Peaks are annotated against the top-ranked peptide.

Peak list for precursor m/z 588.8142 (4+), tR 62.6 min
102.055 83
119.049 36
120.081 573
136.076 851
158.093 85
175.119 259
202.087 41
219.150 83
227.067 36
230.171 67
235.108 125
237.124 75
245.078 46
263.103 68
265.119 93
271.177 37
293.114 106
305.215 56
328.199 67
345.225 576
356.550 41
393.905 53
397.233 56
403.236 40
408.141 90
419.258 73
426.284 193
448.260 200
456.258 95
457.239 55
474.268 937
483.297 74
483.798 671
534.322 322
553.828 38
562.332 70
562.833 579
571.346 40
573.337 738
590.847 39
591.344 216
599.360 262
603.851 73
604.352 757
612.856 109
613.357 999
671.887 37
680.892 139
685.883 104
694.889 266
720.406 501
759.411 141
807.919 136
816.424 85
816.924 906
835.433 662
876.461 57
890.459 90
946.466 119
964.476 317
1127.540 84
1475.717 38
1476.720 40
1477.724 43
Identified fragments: 175.12 = y1 +R; 345.23 = y3 +GL; 474.27 = y4 +E; 573.34 = y5 +V; 720.41 = y6 +F; 835.43 = y7 +D; 964.48 = y8 +E; 1127.54 = y9 +Y; 419.26 = b1 +(+304.21)-N; 426.28 = b2^2 +K(+304.21); 483.80 = b3^2 +D; 534.32 = b4^2 +T; 562.83 = b5^2 +G; 613.36 = b6^2 +T; 694.89 = b7^2 +Y; 759.41 = b8^2 +E; 816.92 = b9^2 +D; 890.46 = b10^2 +F; 158.09 = y1-NH3; 271.18 = y2-NH3; 328.20 = y3-NH3; 456.26 = y4-H2O; 457.24 = y4-NH3; 946.47 = y8-H2O; 553.83 = b5-H2O^2; 604.35 = b6-H2O^2; 685.88 = b7-H2O^2; 807.92 = b9-H2O^2; 227.07 = int. ED-H2O; 235.11 = int. DF-CO; 237.12 = int. TY-CO; 245.08 = int. ED; 263.10 = int. DF; 265.12 = int. TY; 293.11 = int. YE; 408.14 = int. YED; 102.06 = immonium E; 120.08 = immonium F; 136.08 = immonium Y; 305.22 = whole tag
Matches: {"(+304.21)-NK(+304.21)DTGTYEDFVEGLR": "near certain"}
Modified residues: a TMTpro tag on the N-terminus and a TMTpro tag on K2; Calculated monoisotopic mass: 2351.2254 Da; Intensity explained: 86%; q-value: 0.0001; Neutral mass: 2351.228 Da; Order taken from the database: G13-L14

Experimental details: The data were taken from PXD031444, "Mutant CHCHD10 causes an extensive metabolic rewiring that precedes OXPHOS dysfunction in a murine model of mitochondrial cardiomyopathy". Source organism: Mus musculus. Experimental condition: material: heart. Protease used: trypsin. For these measurements the instrument was Orbitrap Fusion Lumos and fragmentation was done by HCD.